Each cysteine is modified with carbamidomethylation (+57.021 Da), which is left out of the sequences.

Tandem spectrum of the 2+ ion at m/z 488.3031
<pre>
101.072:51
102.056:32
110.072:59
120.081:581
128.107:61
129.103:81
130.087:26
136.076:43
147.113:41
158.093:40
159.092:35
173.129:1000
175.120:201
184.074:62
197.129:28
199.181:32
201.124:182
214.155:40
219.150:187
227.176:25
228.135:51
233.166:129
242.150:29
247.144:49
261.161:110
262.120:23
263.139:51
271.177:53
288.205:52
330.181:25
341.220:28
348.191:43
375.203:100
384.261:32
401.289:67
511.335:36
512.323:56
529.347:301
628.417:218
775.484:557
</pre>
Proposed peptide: SIFVQILR
Confidence in the match: 99%
Modified residues: none
Formula: C46H78N12O11
Intensity explained: 89%
Bond coverage: 6 of 7
Source protein: GTPase activating protein Sar1 (NCU06122, Q7S5G6)
Position in protein: 542-549
Species: Neurospora crassa
Precursor neutral mass: 974.592 Da
Fragment annotation: 101.072: immonium Q, 120.081: immonium F, 158.093: y1-NH3, 173.129: a2, 175.120: y1, 199.181: internal-IL-CO, 201.124: b2, 214.155: internal-QI-CO, 219.150: internal-FV-CO, 227.176: internal-IL, 228.135: internal-VQ, 233.166: internal-IF-CO, 242.150: internal-QI, 247.144: internal-FV, 261.161: internal-IF, 271.177: y2-NH3, 288.205: y2, 330.181: b3-H2O, 341.220: internal-VQI, 348.191: b3, 375.203: internal-FVQ, 384.261: y3-NH3, 401.289: y3, 511.335: y4-H2O, 512.323: y4-NH3, 529.347: y4, 628.417: y5, 775.484: y6

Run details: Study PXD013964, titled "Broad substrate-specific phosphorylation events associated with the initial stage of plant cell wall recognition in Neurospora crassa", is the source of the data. Source organism: Neurospora crassa. The sample: strain: FGSC 2489; genotype: wild type; medium: Vogel's salts, pre-grown on 2% sucrose; treatment: D-xylose; dose: 2 mM; time: 2 minute. Proteins were cut into peptides with trypsin. The mass spectrometer used for acquisition was Q Exactive.